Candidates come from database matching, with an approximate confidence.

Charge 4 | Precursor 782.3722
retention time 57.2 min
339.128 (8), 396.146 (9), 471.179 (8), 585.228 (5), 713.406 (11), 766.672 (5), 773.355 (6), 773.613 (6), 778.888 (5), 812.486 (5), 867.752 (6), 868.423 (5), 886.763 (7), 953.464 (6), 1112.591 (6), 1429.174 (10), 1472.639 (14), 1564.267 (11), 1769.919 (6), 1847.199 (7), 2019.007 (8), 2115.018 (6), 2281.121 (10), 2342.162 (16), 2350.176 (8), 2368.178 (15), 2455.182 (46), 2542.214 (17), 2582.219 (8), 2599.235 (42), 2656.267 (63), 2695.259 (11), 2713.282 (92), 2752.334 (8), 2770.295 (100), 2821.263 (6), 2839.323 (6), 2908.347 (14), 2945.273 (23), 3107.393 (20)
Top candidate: (-18.01)-EASSGGGGSSSNFHINVEESVDGQVVSSHKR (confidence 35%)
Neutral mass: 3125.460 Da
Fragment assignments:
mz,ion
339.13,b4-H2O
396.15,b5-H2O
471.18,b6
585.23,b8
713.41,y6
778.89,y14^2
812.49,y7
1112.59,y10
1429.17,y28^2
2281.12,y20
2350.18,y21-H2O
2368.18,y21
2455.18,y22
2542.21,y23
2582.22,y24-NH3
2599.24,y24
2656.27,y25
2695.26,y26-H2O
2713.28,y26
2752.33,y27-H2O
2770.30,y27
2839.32,y28-H2O

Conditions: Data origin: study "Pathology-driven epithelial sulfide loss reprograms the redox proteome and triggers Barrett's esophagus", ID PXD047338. Sample origin: Homo sapiens. Conditions of this sample: material: esophageal biopsy. Proteins were digested with trypsin. MS/MS acquired on timsTOF Pro 2.